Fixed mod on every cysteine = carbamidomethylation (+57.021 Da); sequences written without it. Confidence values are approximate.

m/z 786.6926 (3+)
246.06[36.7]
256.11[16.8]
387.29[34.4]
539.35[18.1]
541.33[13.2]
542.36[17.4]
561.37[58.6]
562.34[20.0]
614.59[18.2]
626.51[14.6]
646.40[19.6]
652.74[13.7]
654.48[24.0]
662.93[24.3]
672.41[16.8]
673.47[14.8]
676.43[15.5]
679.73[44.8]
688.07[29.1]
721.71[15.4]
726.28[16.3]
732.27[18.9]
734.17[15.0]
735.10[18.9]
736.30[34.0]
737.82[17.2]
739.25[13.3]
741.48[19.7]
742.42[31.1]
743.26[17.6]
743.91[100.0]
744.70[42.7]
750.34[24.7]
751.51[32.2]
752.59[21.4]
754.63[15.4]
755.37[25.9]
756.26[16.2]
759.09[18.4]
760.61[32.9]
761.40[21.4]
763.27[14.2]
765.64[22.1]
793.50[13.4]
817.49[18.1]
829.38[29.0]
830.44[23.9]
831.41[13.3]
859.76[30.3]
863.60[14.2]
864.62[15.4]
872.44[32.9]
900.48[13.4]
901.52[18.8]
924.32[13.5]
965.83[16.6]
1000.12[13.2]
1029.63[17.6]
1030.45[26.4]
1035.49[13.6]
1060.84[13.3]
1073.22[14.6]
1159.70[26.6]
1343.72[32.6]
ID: SGERPVTAGEEDEQ(+0.98)VPDSIDAR, probability 0.55
Fragment assignments: b14^2 at 743.91 | y5 at 561.37 | b13^2 at 679.73 | y2 or a3 at 246.06 | y7^2 at 387.29 | y8 at 872.44 | y12^2 at 688.07 | y7-18 at 755.37 | y5 13C at 562.34 | b3-18 at 256.11 | y7-18 13C at 756.26 | y6 at 676.43 | b6 at 626.51 | b15^2 at 793.50

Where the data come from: The sample was sourced from Homo sapiens. Recorded for this sample: strain: 38HK (HPV38 E6/E7-transformed keratinocytes); material: nuclear protein extract; extract: tandem affinity purification (IgG then calmodulin). The peptides come from proteins digested with trypsin. How were the spectra acquired? On LTQ Orbitrap Elite, using CID. Expect fragment mass errors of up to 0.5 m/z.